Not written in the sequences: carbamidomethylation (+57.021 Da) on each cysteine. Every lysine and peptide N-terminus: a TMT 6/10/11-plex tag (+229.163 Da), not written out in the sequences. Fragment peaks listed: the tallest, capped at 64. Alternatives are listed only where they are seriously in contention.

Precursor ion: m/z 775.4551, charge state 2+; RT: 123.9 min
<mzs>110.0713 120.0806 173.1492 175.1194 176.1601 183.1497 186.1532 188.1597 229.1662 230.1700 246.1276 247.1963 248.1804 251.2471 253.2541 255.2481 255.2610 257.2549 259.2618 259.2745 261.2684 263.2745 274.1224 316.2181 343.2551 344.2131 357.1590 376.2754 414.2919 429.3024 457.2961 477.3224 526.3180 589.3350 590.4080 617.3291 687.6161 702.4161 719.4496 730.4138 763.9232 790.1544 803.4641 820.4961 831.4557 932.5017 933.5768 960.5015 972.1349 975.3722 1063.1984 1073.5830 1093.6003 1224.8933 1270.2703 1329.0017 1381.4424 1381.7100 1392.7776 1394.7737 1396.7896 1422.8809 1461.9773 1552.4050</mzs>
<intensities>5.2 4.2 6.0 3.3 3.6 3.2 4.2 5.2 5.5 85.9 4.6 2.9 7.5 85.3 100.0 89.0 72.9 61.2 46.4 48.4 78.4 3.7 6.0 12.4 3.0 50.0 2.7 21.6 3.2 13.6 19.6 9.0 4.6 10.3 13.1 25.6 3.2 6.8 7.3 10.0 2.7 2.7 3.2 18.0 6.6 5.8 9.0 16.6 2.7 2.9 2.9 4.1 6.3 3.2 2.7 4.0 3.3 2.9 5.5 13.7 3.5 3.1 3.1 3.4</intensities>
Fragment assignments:
* 376.2754 = y1+ +K
* 477.3224 = y2+ +T
* 590.4080 = y3+ +L
* 719.4496 = y4+ +E
* 820.4961 = y5+ +T
* 933.5768 = y6+ +L
* 1093.6003 = y7+ +C
* 344.2131 = b1+ +N
* 457.2961 = b2+ +I
* 617.3291 = b3+ +C
* 730.4138 = b4+ +L
* 831.4557 = b5+ +T
* 960.5015 = b6+ +E
* 1073.5830 = b7+ +L
* 702.4161 = y4-NH3+
* 803.4641 = y5-NH3+
* 316.2181 = a1+
* 429.3024 = a2+
* 589.3350 = a3+
* 932.5017 = a6+
* 230.1700 = cleaved tag
Possible sequences: {"NICLTELTK": "secure"}
PTMs: only the fixed ones | Formula: C62[13C]8H122N14[15N]2O20S | Mass error: +0.3 ppm | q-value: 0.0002 | Measured neutral mass: 1548.896 Da

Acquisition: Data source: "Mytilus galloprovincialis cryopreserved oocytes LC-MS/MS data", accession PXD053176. The analysed material came from Mytilus galloprovincialis. Experimental condition: material: oocytes; multiplexed conditions: seawater control, DMSO 1.5 M, ethylene glycol 1.5 M, each cryoprotectant with flash freezing or monitored slow freezing; fraction: 6. Protease: trypsin. Instrument = LTQ Orbitrap Elite.